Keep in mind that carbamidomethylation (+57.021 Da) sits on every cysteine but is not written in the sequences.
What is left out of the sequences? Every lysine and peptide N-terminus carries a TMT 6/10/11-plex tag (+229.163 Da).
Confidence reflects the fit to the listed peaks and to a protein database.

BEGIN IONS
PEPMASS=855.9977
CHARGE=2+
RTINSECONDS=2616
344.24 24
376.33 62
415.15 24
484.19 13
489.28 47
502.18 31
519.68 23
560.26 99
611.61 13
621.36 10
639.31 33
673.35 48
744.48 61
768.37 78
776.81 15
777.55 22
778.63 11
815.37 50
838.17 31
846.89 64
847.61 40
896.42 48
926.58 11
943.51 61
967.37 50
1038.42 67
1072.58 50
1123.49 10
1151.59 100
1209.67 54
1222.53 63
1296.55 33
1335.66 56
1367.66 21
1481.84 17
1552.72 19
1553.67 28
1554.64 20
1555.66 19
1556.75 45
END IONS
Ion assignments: y1 (376.33) | y2 (489.28) | y3 (560.26) | y4 (673.35) | y5 (744.48) | y6 (815.37) | y7 (943.51) | y8 (1072.58) | y9 (1209.67) | y10 (1296.55) | y11 (1367.66) | b1 (344.24) | b2 (415.15) | b3 (502.18) | b4 (639.31) | b5 (768.37) | b6 (896.42) | b7 (967.37) | b8 (1038.42) | b8(2+) (519.68) | b9 (1151.59) | b10 (1222.53) | b11 (1335.66) | y7-17 (926.58) | b3-18 (484.19) | b4-18 (621.36) | a9 (1123.49) | precursor-18(2+) (846.89)
Putative peptide: NASHEQAAIALK (99%)
Molecular formula: C69[13C]8H129N19[15N]2O22
Precursor error: -1.3 ppm
Bonds covered: 11 of 11
From protein: Disks large homolog 4 (Dlg4, Q62108)
Species: Mus musculus
Observed mass: 1709.981 Da

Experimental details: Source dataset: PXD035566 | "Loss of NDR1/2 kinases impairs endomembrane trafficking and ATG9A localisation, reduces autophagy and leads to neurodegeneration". Sample origin: Mus musculus. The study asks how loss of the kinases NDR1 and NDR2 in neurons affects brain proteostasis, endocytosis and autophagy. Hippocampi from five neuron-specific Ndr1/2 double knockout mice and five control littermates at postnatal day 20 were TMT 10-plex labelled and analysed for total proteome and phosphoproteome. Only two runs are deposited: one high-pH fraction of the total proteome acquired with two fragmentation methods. Conditions of this sample: strain: C57BL/6J background; material: hippocampus; time: postnatal day 20; extract: total proteome (phospho-enrichment flow-through), high-pH reversed-phase fraction; tmt mix: 5 control and 5 Ndr1/2 double knockout hippocampi; fraction: high-pH fraction 4. The digestion used trypsin. How were the spectra acquired? On Orbitrap Eclipse, using CID. Fragment m/z values are accurate only to about 0.5.